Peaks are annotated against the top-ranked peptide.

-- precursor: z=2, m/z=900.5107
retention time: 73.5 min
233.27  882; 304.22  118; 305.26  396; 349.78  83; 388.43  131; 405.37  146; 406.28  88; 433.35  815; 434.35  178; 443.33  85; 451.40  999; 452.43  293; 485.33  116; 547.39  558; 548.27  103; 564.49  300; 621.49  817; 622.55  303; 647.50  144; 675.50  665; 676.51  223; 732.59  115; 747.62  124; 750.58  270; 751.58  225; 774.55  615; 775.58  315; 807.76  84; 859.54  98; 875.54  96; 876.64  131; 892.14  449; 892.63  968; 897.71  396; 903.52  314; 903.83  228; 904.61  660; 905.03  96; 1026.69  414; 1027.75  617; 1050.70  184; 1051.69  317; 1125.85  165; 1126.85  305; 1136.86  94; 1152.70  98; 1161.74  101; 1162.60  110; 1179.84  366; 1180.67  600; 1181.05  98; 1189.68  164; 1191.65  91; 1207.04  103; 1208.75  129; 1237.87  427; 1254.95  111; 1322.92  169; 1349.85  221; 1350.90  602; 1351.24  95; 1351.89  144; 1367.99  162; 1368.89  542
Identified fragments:
451.40,y1
564.49,y2
621.49,y3
750.58,y4
897.71,y5
1026.69,y6
1125.85,y7
433.35,b1
547.39,b2
675.50,b3
774.55,b4
903.52,b5
1050.70,b6
732.59,y4-H2O
1161.74,b7-H2O
1162.60,b7-NH3
405.37,a1
647.50,a3
875.54,a5
1208.75,a8
1349.85,b9 or y9-H2O
452.43,y1 iso1
548.27,b2 iso1
622.55,y3 iso1
676.51,b3 iso1
775.58,b4 iso1
Interpretation: (+304.21)-QNQVEFEGLK(+304.21)
Reliability: 99%
PTMs: a TMTpro tag on the N-terminus and a TMTpro tag on K10 | Chemical formula: C68[13C]14H132N16[15N]4O24 | Calculated mass: 1799.0074 Da | Error: -0.3 ppm | Bonds covered: 9 of 9 | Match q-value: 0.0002 | From protein: Protein bicaudal D homolog 2 (BICD2, Q8TD16) | Residues: 200-209 | Protein's organism: Homo sapiens | Residues the ladder does not order: none

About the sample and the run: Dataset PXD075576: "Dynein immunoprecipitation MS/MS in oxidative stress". Sample: Homo sapiens. Protein cleavage by trypsin. How were the spectra acquired? On Orbitrap Eclipse, using HCD. Fragment m/z values are accurate only to about 0.5.